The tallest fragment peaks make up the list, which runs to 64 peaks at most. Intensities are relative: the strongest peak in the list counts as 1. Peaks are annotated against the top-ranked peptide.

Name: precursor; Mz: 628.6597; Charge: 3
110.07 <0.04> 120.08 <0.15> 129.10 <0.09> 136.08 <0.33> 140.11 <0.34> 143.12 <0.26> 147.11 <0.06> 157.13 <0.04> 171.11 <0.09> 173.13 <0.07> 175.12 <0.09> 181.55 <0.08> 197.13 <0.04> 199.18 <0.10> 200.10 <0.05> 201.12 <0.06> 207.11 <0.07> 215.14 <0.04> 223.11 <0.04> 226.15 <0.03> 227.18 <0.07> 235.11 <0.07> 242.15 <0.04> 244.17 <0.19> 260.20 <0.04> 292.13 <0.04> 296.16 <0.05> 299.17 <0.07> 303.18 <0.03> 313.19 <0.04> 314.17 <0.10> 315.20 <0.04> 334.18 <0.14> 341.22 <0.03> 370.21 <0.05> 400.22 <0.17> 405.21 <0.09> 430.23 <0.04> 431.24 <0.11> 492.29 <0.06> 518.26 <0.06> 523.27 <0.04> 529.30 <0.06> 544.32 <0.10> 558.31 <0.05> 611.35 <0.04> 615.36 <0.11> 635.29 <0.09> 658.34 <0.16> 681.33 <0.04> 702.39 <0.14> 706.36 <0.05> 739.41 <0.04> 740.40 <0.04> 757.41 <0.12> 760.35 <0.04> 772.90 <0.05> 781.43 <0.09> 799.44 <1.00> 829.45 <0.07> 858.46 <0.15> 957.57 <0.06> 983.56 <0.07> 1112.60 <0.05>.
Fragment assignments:
  175.12 y(1) +R
  303.18 y(2) +Q
  431.24 y(3) +Q
  544.32 y(4) +I
  615.36 y(5) +A
  702.39 y(6) +S
  799.44 y(7) +P
  400.22 y(7)++
  983.56 y(8) +K[Propionyl]
  492.29 y(8)++
  1112.60 y(9) +E
  171.11 b(2) +GI
  334.18 b(3) +Y
  405.21 b(4) +A
  781.43 y(7)-H2O
  143.12 a(2)
  207.11 internal YA-CO
  235.11 internal YA
  242.15 internal IQ
  292.13 internal AYG
  296.16 internal EK[Propionyl]-H2O
  313.19 internal AIQ
  314.17 internal EK[Propionyl]
  370.21 internal IQQ
  518.26 internal GFEK[Propionyl]
  120.08 F immonium
  136.08 Y immonium
Leading candidate: GIYAYGFEK[Propionyl]PSAIQQR - 0.90
PTMs: propionylation on K9 | Elemental formula: C87H130N22O25 | Calculated monoisotopic mass: 1882.9577 Da | Precursor mass error: -0.3 ppm | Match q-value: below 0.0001 | Precursor neutral mass: 1882.957 Da | Residues the ladder does not order: G1-I2, Y5-F7

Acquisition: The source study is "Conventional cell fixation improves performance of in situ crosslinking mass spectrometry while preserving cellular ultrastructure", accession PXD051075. The study covers Escherichia coli and Homo sapiens. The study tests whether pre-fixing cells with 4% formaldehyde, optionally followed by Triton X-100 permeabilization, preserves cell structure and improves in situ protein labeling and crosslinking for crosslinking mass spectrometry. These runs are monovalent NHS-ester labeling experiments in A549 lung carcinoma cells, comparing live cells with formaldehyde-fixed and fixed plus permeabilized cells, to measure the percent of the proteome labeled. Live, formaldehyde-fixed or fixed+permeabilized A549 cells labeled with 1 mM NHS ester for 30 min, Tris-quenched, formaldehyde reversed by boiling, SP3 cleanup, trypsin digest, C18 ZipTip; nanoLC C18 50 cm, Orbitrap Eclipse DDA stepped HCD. Experimental condition: strain: A549; material: cells; treatment: 4% formaldehyde fixation; dose: 1 mM labeling reagent; time: 30 min labeling; medium: Ham's F-12K with 10% FBS. Protein digestion was performed with trypsin. The fragmentation method was HCD, and the measurements were made on Orbitrap Eclipse.